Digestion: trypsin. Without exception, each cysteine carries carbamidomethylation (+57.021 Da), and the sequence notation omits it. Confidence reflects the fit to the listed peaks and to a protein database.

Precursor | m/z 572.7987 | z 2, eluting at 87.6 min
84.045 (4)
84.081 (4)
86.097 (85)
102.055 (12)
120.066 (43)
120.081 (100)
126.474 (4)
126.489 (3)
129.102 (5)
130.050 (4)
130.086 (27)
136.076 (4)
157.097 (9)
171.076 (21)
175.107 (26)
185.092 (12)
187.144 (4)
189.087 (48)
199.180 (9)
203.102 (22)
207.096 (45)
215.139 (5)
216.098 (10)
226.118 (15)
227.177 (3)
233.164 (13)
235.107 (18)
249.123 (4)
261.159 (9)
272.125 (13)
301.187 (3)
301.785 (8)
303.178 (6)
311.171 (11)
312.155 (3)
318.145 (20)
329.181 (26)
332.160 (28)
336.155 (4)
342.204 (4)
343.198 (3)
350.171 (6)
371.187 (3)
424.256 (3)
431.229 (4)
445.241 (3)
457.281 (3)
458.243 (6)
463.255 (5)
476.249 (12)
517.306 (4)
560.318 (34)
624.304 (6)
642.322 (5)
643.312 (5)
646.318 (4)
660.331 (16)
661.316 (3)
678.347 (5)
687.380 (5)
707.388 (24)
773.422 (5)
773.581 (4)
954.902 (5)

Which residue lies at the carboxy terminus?
T, threonine.

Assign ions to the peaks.
y(1) +T 120.066
y(2) +S 207.096
b(2) +TT 203.102
b(3) +F 350.171
b(4) +I 463.255
b(6) +NT 678.347
y(1)-H2O 102.055
y(2)-H2O 189.087
y(3)-H2O 336.155
b(2)-H2O 185.092
b(3)-H2O 332.160
b(4)-H2O 445.241
b(6)-H2O 660.331
b(6)-NH3 661.316
b(7)-H2O 773.422
a(2) 175.107
internal-TL-CO 187.144
internal-TL 215.139
internal-NT 216.098
internal-FI-CO 233.164
internal-FS 235.107
internal-TF 249.123
internal-FI 261.159
internal-INT-H2O 311.171
internal-INT 329.181
internal-TFIN 476.249
imm L/I 86.097
imm F 120.081

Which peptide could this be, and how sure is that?
TTFINTLFST
Certainty: firm

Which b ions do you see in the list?
b2, b3, b4 and b6.

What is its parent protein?
Septin-type G domain-containing protein (SMACR_02641, A0A8S9A615), residues 45 to 54.

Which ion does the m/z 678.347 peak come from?
The ion b(6) gives the peak at m/z 678.347; it corresponds to the first 6 residues (TTFINT), charge 1+.

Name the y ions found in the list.
y1 and y2.